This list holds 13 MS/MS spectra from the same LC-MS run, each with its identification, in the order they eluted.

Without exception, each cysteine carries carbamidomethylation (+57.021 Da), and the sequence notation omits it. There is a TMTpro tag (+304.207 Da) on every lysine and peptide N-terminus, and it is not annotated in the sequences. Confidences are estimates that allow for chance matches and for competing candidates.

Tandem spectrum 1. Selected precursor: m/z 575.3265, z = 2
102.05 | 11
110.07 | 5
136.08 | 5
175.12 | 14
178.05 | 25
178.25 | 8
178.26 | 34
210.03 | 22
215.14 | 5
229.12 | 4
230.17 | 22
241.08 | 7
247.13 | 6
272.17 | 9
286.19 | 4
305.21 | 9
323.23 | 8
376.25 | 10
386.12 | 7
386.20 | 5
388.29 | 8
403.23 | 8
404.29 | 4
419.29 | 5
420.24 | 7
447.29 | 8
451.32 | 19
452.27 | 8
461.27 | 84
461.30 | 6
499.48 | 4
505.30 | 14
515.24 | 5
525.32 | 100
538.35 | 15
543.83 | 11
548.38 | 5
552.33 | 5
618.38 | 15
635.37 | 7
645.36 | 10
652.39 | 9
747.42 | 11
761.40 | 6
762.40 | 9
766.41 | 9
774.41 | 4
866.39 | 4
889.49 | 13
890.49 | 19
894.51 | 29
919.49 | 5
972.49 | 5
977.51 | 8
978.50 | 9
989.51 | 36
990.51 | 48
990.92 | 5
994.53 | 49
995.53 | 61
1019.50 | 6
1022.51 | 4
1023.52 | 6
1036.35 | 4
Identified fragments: y1 +R (175.12), y3 +DL (403.23), y5 +IE (645.36), y6 +E (774.41), b1 +A (376.25), b2 +E (505.30), b3 +I (618.38), b4 +E (747.42), y3-NH3 (386.20), imm E (102.05), intact tag (305.21)
Top candidate: AEIEDLR (fairly confident, 85%)
Modified residues: only the fixed ones
Molecular formula: C43[13C]7H85N11[15N]2O17
Stretches of unproven order: D5-L6

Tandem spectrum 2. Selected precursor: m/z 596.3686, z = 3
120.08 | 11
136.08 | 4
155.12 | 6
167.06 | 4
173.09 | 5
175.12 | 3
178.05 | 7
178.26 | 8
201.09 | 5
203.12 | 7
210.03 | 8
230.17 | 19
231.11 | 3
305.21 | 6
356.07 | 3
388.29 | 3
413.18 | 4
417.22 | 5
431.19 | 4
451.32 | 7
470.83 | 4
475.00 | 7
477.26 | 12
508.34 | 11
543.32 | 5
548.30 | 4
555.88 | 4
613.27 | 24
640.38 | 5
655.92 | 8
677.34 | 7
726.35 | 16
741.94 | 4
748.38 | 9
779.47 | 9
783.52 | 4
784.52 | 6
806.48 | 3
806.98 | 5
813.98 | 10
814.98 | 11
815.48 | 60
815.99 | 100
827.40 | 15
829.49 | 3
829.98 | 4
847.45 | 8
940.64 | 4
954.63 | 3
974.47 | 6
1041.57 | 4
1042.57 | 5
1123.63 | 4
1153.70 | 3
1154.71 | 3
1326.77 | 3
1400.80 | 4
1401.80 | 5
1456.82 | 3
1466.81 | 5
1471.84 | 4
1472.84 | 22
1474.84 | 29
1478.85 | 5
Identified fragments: y1 +K (451.32), y2 +G (508.34), y3 +K (940.64), y3++ (470.83), y5++ +AV (555.88), y7++ +AE (655.92), b2 +GD (477.26), b3 +A (548.30), b4 +E (677.34), b5 +A (748.38), b6 +V (847.45), b7++ +K (640.38), intact tag (305.21)
Top candidate: GDAEAVKGK (fairly confident, 90%)
Modified residues: only the fixed ones
Molecular formula: C60[13C]21H138N14[15N]6O23
Stretches of unproven order: G1-D2

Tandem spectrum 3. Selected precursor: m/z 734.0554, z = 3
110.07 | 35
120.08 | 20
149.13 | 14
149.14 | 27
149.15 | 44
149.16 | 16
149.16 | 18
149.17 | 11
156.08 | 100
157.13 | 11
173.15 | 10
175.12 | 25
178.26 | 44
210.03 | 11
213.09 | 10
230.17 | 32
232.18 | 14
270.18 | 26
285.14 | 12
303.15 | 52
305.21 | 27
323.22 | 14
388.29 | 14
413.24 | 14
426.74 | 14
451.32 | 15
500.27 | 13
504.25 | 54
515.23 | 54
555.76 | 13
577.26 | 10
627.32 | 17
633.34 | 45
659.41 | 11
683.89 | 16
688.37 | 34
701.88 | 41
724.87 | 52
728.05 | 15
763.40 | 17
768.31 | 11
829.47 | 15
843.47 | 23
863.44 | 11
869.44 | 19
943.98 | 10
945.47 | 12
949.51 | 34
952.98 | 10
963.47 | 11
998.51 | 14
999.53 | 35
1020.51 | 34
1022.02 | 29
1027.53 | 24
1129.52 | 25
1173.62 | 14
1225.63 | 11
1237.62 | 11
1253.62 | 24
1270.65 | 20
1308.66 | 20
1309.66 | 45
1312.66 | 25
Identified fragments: y1 +H (156.08), y2 +F (303.15), y4 +PD (515.23), y7 +PEK (1173.62), b6 (1027.53), b8 +PE (1253.62), b8++ (627.32), b9++ +K (843.47), b11++ +PD (949.51), y2-H2O (285.14), b5-NH3 (863.44), a6 (999.53), a8 (1225.63), p-H2O+++ (728.05), int(PEK) (659.41), imm H (110.07), imm F (120.08), intact tag (305.21)
Top candidate: RTGCTFPEKPDFH (fairly confident, 90%)
Modified residues: only the fixed ones
Molecular formula: C86[13C]14H152N22[15N]4O27S
Stretches of unproven order: R1-F6, P7-E8, P10-D11

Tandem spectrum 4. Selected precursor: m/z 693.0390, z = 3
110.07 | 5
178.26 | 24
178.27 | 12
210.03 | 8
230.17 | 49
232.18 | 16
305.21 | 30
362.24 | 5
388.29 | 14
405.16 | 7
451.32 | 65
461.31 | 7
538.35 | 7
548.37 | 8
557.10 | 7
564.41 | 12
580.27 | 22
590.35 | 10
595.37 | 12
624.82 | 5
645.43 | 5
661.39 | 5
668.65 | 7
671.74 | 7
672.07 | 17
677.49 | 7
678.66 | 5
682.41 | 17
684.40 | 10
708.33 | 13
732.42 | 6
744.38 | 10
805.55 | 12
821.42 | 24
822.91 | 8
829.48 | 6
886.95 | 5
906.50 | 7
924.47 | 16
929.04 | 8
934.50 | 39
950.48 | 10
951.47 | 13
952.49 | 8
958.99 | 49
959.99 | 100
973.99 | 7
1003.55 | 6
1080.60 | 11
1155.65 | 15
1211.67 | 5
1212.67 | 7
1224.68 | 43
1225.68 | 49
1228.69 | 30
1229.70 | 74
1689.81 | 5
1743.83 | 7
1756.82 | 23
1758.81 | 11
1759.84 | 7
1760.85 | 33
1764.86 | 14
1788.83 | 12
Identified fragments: y1 +K (451.32), y2 +S (538.35), y3 +G (595.37), y4 +S (682.41), y5 +F (829.48), y11++ (744.38), b1 +G (362.24), b2 +V (461.31), b3 +E (590.35), b4 +A (661.39), b5 +A (732.42), b7 +RD (1003.55), b9++ +NM (624.82), intact tag (305.21)
Top candidate: GVEAARDNMFSGSK (fairly confident, 90%)
Modified residues: only the fixed ones
Molecular formula: C76[13C]14H147N21[15N]4O28S
Stretches of unproven order: R6-D7, N8-M9

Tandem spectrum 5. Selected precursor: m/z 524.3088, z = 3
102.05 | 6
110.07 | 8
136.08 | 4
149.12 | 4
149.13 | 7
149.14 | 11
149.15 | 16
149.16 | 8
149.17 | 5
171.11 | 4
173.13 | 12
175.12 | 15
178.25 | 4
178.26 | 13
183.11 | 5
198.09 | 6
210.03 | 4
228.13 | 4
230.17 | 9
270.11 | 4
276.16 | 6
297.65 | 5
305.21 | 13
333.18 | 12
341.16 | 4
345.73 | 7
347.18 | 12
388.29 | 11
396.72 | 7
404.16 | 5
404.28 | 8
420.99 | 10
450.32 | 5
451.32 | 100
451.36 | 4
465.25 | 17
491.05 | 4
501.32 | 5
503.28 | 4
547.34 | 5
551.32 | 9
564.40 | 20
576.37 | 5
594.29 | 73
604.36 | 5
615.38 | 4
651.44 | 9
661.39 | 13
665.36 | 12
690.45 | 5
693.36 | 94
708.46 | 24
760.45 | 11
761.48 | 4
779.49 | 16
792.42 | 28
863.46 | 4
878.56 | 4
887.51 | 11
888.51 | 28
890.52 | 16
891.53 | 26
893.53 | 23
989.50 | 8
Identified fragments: y1 +K (451.32), y2 +L (564.40), y3 +S (651.44), y4 +G (708.46), y5 +A (779.49), y6 +V (878.56), b1 +C (465.25), b2 +E (594.29), b3 +V (693.36), b4 +V (792.42), b5 +A (863.46), y4-H2O (690.45), y4-H2O++ (345.73), y5-H2O (761.48), b7-H2O (989.50), a3 (665.36), int(VA) (171.11), int(VAG) (228.13), imm E (102.05), intact tag (305.21)
Top candidate: CEVVAGSLK (confident, 99%)
Modified residues: only the fixed ones
Molecular formula: C56[13C]14H121N13[15N]4O20S
Stretches of unproven order: none

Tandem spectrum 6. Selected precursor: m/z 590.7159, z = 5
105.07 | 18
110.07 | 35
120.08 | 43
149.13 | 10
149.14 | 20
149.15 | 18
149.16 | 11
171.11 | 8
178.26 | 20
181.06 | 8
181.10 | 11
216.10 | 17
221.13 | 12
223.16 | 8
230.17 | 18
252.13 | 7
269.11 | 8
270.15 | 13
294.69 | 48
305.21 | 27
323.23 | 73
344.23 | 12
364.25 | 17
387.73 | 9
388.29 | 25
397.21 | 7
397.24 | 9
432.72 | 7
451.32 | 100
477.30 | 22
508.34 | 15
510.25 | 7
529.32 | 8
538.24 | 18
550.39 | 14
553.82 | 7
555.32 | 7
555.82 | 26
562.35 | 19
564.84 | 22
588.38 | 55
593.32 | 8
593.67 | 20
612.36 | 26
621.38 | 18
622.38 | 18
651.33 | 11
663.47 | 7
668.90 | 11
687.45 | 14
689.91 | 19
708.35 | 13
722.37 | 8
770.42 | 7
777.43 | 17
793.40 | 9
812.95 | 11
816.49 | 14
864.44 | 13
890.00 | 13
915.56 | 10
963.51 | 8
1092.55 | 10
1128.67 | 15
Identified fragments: y1 +K (451.32), y2 +H (588.38), y2++ (294.69), y3 +V (687.45), y3++ (344.23), y4 +E (816.49), y5 +V (915.56), y7++ +AA (529.32), y8 +A (1128.67), y8++ (564.84), y9++ +I (621.38), y10++ +H (689.91), y14++ (890.00), y14+++ (593.67), a1 (364.25), int(AV) (171.11), int(QS) (216.10), int(PTA-H2O) (252.13), int(MH) (269.11), int(PTA) (270.15), int(PTAMH) (538.24), int(PTAMHI) (651.33), imm H (110.07), imm F (120.08), intact tag (305.21)
Top candidate: SQSSNDTFPTAMHIAAAVEVHK (fairly confident, 90%)
Modified residues: only the fixed ones
Molecular formula: C116[13C]14H207N31[15N]4O40S
Stretches of unproven order: S1-F8, P9-M12

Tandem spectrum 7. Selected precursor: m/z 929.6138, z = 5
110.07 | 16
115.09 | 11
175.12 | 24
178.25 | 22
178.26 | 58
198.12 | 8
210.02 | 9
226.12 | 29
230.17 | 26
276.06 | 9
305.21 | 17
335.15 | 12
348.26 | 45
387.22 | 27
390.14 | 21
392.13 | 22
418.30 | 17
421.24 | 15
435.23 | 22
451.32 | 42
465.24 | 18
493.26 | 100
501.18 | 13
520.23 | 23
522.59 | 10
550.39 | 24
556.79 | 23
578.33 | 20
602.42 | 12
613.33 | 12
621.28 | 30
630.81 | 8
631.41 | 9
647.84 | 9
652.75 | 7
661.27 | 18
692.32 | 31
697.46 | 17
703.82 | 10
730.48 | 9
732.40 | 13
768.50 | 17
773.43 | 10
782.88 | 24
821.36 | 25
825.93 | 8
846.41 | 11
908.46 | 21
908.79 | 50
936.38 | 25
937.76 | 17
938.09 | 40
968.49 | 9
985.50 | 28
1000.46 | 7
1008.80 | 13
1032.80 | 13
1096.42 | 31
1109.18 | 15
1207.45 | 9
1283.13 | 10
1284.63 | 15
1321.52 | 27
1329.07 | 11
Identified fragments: y1 +R (175.12), y2 +C (335.15), y4 +GQ (520.23), y5 +T (621.28), y6 +A (692.32), y7 +E (821.36), y8 +D (936.38), y9 +C (1096.42), y11 +PQ (1321.52), y11++ (661.27), b1 +C (465.24), b2 +L (578.33), b4 +PG (732.40), b5++ +H (435.23), b7++ +WG (556.79), b8++ +L (613.33), b11++ +SHD (782.88), b21+++ (937.76), b24+++ +VGG (1008.80), y10-NH3 (1207.45), y11-NH3++ (652.75), b9-H2O++ (647.84), int(DPQC) (501.18), imm H (110.07), intact tag (305.21), b21+++ isotope (938.09)
Top candidate: CLPGHWGLSHDLLGCRPCDCDVGGALDPQCDEATGQCR (fairly confident, 90%)
Modified residues: only the fixed ones
Molecular formula: C183[13C]7H296N58[15N]2O64S6
Stretches of unproven order: P3-G4, W6-G7, S9-D11, L12-D21, V22-G24, A25-D27, P28-Q29, G35-Q36

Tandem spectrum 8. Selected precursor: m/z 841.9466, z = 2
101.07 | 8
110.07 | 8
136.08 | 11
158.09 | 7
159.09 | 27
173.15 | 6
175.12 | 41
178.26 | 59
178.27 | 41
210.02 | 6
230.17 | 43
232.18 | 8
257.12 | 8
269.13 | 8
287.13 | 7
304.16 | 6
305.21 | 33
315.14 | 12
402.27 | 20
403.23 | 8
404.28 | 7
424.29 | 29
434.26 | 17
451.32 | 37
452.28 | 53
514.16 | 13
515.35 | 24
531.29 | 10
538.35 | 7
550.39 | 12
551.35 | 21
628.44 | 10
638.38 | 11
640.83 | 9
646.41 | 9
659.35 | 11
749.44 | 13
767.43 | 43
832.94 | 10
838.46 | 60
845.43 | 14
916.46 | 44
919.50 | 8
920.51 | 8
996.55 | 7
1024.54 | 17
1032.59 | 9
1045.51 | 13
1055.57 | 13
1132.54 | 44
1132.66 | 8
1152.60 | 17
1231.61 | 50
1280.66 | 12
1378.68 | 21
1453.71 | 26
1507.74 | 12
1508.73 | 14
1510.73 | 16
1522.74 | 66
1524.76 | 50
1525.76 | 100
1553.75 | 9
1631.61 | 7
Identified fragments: y1 +R (175.12), y2 +E (304.16), y3 +V (403.23), y4 +Q (531.29), y5 +Q (659.35), y6 +W (845.43), y7 +A (916.46), y8 +E (1045.51), y9 +S (1132.54), y10 +V (1231.61), b1 +F (452.28), b2 +V (551.35), b3 +S (638.38), b4 +E (767.43), b5 +A (838.46), b6 +W (1024.54), b7 +Q (1152.60), b8 +Q (1280.66), y1-NH3 (158.09), y2-NH3 (287.13), a1 (424.29), a6 (996.55), p-H2O++ (832.94), int(QQ) (257.12), int(WQ) (315.14), imm Q (101.07), imm W (159.09), intact tag (305.21)
Top candidate: FVSEAWQQVER (confident, 99%)
Modified residues: only the fixed ones
Molecular formula: C70[13C]7H116N18[15N]2O22
Stretches of unproven order: none

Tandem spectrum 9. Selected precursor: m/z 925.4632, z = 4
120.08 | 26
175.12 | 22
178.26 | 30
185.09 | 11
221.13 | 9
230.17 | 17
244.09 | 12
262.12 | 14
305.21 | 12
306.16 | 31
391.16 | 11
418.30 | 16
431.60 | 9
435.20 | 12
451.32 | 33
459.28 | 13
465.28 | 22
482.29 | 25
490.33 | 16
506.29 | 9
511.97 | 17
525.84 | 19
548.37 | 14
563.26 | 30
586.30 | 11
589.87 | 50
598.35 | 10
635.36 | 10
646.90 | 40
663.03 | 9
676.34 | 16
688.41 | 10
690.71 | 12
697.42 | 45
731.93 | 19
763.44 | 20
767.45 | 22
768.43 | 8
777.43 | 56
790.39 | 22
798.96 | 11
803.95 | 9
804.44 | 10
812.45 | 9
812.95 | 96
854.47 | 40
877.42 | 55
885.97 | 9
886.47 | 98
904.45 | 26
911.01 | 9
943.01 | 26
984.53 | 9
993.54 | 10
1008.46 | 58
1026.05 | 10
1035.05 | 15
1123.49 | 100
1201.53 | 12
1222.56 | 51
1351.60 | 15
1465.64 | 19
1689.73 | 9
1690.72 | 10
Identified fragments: y1 +R (175.12), y2 +M (306.16), y3 +E (435.20), y4 +Q (563.26), y5 +I (676.34), y6 +N (790.39), y7 +S (877.42), y8 +M (1008.46), y9 +D (1123.49), y10 +V (1222.56), y11 +E (1351.60), y12 +N (1465.64), b1 +L (418.30), b3++ +KE (490.33), b4++ +A (525.84), b5++ +Q (589.87), b6++ +N (646.90), b7++ +T (697.42), b8++ +C (777.43), b9++ +A (812.95), b10++ +M[Oxidation] (886.47), b11++ +L (943.01), b12++ +T (993.54), b7-H2O++ (688.41), b8-H2O++ (768.43), b9-H2O++ (803.95), b9-NH3++ (804.44), b12-H2O++ (984.53), b13-H2O++ (1035.05), int(NE) (244.09), int(FN) (262.12), int(FNE) (391.16), imm F (120.08), intact tag (305.21)
Top candidate: LKEAQNTCAM[Oxidation]LTTFNEVDMSNIQEMR (confident, 99%)
Modified residues: oxidation on M10
Molecular formula: C142[13C]14H258N38[15N]4O52S4
Stretches of unproven order: K2-E3, T13-F14

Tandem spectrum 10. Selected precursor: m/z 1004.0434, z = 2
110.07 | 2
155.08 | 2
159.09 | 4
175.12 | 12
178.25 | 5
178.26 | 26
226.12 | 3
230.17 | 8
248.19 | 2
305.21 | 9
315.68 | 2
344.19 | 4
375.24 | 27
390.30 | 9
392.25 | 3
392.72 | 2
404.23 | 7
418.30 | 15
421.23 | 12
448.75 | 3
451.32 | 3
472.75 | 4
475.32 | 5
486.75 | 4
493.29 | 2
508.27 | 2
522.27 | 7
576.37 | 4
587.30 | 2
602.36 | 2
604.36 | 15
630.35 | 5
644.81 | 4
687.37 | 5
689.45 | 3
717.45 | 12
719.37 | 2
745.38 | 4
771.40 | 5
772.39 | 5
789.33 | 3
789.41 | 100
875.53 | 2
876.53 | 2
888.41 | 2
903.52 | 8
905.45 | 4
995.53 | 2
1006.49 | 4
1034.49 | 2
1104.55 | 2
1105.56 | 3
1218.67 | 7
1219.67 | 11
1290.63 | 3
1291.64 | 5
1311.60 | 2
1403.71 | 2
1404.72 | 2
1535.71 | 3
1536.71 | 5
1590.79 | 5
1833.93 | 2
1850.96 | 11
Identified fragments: y1 +R (175.12), y3 +SL (375.24), y7 (789.41), y10 +VTD (1104.55), y11 +W (1290.63), y12 +L (1403.71), b1 +L (418.30), b2 +G (475.32), b3 +E (604.36), b4 +L (717.45), b5 +W (903.52), b8 +VTD (1218.67), y7-H2O (771.40), y7-NH3 (772.39), a1 (390.30), a3 (576.37), a4 (689.45), a5 (875.53), p-NH3++ (995.53), imm W (159.09), intact tag (305.21), a5 isotope (876.53), y10 isotope (1105.56), y12 isotope (1404.72)
Top candidate: LGELWVTDPTTDSLR (confident, 99%)
Modified residues: only the fixed ones
Molecular formula: C83[13C]7H144N20[15N]2O29
Stretches of unproven order: V6-D8, P9-D12, S13-L14

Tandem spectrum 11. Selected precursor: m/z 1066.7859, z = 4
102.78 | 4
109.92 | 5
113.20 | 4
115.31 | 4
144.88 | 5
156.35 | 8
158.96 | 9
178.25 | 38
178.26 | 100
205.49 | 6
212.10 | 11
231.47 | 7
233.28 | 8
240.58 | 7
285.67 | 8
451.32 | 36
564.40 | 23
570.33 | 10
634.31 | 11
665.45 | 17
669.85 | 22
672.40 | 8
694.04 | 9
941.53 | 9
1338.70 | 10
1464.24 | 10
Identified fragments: y1 +K (451.32), y2 +L (564.40), y3 +T (665.45), y5 +EM[Oxidation] (941.53), y9 (1338.70), y9++ (669.85), b2 +HQ (570.33), b2++ (285.67), b7++ (634.31)
Top candidate: HQYYNQEWTLWDRFEVQGLQPNGEEM[Oxidation]TLK (fairly confident, 90%)
Modified residues: oxidation on M26
Molecular formula: C180[13C]14H285N45[15N]4O57S
Stretches of unproven order: H1-Q2, Y3-E7, W8-Q20, P21-E24, E25-M26

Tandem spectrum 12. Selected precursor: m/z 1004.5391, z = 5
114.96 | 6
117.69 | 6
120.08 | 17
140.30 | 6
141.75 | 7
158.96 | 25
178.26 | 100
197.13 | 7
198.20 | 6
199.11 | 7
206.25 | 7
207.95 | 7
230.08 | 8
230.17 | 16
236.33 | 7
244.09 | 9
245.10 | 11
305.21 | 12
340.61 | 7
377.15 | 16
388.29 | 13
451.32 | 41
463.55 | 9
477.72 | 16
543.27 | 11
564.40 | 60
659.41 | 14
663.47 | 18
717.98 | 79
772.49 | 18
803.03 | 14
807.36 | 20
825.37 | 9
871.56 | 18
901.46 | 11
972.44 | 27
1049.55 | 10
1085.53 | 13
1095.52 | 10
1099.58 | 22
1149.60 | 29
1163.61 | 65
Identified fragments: y1 +K (451.32), y2 +I (564.40), y3 +V (663.47), y7++ (717.98), y9++ +GL (803.03), b5 (825.37), b6 +F (972.44), b7 +L (1085.53), b16++ (1049.55), b18++ +VE (1163.61), b5-H2O (807.36), int(PV) (197.13), int(DQ) (244.09), int(PM[Oxidation]) (245.10), int(PEK) (659.41), int(LPEK) (772.49), int(PEKLV) (871.56), imm F (120.08), intact tag (305.21)
Top candidate: CSEGSFLLTTFPRPVTVEPM[Oxidation]DQLDDEEGLPEKLVIK (fairly confident, 90%)
Modified residues: oxidation on M20
Molecular formula: C205[13C]21H364N46[15N]6O70S2
Stretches of unproven order: C1-S5, L8-T16, V17-E18, P19-E27, G28-L29, P30-L33

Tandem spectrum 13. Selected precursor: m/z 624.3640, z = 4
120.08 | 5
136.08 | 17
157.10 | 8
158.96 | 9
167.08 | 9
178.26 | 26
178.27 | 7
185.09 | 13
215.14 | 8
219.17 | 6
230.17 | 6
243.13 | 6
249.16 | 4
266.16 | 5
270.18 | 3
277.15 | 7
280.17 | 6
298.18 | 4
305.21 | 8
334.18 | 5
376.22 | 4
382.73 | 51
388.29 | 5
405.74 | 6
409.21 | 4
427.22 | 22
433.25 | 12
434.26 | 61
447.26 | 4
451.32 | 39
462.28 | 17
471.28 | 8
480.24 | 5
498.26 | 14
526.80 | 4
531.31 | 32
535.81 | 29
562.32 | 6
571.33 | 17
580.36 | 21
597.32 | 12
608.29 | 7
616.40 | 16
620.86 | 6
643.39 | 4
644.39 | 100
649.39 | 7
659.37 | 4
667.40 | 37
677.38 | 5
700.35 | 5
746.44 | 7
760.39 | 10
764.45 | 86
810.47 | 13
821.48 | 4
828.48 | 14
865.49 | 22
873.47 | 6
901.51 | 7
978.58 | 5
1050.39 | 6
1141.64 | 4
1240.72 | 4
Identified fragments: y1 +K (451.32), y2 +E (580.36), y3 +S (667.40), y4 +P (764.45), y4++ (382.73), y5 +T (865.49), y5++ (433.25), y6 +I (978.58), b1 +E (434.26), b2 +P (531.31), b3 +L (644.39), b5 +PS (828.48), b8 +LEA (1141.64), b9 +V (1240.72), y3-H2O (649.39), y4-H2O (746.44), b5-H2O (810.47), a3 (616.40), int(PS-CO) (157.10), int(PS-H2O) (167.08), int(PS) (185.09), int(IT) (215.14), int(LE) (243.13), int(YL-CO) (249.16), int(YL) (277.15), int(LPS-H2O) (280.17), int(LPS) (298.18), int(AVY) (334.18), int(VYL) (376.22), int(PSLE) (427.22), int(AVYL) (447.26), int(PSLEA) (498.26), int(PSLEAV) (597.32), imm Y (136.08), intact tag (305.21)
Top candidate: EPLPSLEAVYLITPSEK (confident, 99%)
Modified residues: only the fixed ones
Molecular formula: C103[13C]14H190N20[15N]4O34
Stretches of unproven order: P4-S5, L6-A8, Y10-L11

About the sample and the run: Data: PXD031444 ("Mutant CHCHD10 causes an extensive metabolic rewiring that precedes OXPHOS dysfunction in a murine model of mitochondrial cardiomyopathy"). Species sampled: Mus musculus. Sample conditions: material: heart. The proteins were cleaved with trypsin. Instrument: Orbitrap Fusion Lumos, HCD.